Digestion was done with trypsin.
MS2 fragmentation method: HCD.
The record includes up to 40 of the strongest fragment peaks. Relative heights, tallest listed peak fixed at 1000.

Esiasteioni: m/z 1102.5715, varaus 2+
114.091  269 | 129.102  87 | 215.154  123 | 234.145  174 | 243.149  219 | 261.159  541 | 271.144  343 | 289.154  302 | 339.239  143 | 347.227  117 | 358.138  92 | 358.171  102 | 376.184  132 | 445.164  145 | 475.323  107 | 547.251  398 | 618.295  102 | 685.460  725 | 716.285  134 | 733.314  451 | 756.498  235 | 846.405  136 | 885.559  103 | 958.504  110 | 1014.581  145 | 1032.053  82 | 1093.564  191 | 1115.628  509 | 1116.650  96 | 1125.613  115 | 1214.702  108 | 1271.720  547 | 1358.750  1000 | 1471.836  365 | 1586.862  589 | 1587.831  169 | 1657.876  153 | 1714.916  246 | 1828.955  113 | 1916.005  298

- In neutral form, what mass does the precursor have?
  Multiplying (m/z − 1.00728) by 2 gives a neutral mass of 2203.128 Da.

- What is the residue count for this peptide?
  Length: 21 residues.

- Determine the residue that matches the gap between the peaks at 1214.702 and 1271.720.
  The residue mass of glycine (G) is 57.021, which matches the gap of 57.018.

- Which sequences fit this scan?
  [Acetyl]-VFSNGADLSGVTEEAPLKLSK - 99%

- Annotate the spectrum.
  234.145  y2+
347.227  y3+
475.323  y4+
685.460  y6+
756.498  y7+
1014.581  y9+
1115.628  y10+
1214.702  y11+
1271.720  y12+
1358.750  y13+
1471.836  y14+
1586.862  y15+
1714.916  y17+
1828.955  y18+
1916.005  y19+
958.504  y19++
289.154  b2+
376.184  b3+
547.251  b5+
733.314  b7+
846.405  b8+
129.102  y1-H2O+
271.144  b2-H2O+
716.285  b7-NH3+
114.091  a1+
261.159  a2+
1093.564  p-H2O++
339.239  int. PLK
358.138  int. NGAD

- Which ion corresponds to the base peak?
  m/z 1358.750 corresponds to y13+, i.e. the last 13 residues (SGVTEEAPLKLSK), charge 1+.

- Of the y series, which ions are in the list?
  y2, y3, y4, y6, y7, y9, y10, y11, y12, y13, y14, y15, y17, y18 and y19.

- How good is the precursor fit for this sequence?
  Calc. m/z 1102.5759, error -4.0 ppm.